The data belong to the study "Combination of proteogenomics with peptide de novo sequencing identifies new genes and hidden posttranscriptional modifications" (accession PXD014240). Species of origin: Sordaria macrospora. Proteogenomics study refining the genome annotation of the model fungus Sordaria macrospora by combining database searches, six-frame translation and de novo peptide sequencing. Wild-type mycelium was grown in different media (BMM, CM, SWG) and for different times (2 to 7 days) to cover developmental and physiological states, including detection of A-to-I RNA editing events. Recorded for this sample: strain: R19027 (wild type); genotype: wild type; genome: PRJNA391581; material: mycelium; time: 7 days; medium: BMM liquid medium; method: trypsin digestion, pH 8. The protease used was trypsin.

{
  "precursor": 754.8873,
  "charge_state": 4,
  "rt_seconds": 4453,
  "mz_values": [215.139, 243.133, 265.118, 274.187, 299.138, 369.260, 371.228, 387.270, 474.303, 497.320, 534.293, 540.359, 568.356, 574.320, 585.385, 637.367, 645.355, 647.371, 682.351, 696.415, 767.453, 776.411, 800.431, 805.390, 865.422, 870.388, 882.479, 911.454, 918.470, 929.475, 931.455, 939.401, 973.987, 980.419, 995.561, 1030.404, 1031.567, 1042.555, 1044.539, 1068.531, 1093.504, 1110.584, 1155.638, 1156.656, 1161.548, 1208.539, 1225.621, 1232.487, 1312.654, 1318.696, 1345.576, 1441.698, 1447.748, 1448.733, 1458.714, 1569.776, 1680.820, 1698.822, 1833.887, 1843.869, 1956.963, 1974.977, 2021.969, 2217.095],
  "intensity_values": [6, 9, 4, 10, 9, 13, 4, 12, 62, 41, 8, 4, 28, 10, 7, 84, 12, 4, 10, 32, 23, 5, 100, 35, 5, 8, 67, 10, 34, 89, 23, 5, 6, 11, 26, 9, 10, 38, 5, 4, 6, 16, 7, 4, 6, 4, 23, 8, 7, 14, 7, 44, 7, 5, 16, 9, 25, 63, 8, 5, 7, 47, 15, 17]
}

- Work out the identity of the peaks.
  y2 +VR 274.19, y3 +L 387.27, y4 +S 474.30, y5 +Y 637.37, y6 +Y 800.43, y7 +E 929.48, y8 +L 1042.56, y9 +L 1155.64, y10 +Y 1318.70, y11 +E 1447.75, y16 2021.97, b3 +RVL 369.26, b4 +Q 497.32, b5 +A 568.36, b6 +Q 696.42, b7 +A 767.45, b8 +D 882.48, b9 +I 995.56, b10 +D 1110.58, b11 +D 1225.62, b12 +S 1312.65, b13 +E 1441.70, b14 +K 1569.78, b15 +E 1698.82, b16 2+ +Y 931.46, b17 +L 1974.98, b18 2+ +L 1044.54, b19 +E 2217.10, y7-H2O 911.45, b15-H2O 1680.82, b16-H2O 1843.87, b17-H2O 1956.96, a5 540.36, int(LE-CO) 215.14, int(LE) 243.13, int(KEYL) 534.29

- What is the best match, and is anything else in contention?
  RVLQAQADIDDSEKEYLLEYYSLVR
Estimated confidence: 99%
Alternatives: none found

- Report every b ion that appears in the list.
  b3, b4, b5, b6, b7, b8, b9, b10, b11, b12, b13, b14, b15, b16, b17, b18 and b19.

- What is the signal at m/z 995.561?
  m/z 995.561 is due to b9, that is, the first 9 residues (RVLQAQADI), charge 1+.

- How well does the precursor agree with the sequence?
  m/z calculated: 754.8870. Resulting error: +0.4 ppm.

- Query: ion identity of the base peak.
  The peak at m/z 800.431 belongs to y6, i.e. the last 6 residues (YYSLVR), charge 1+.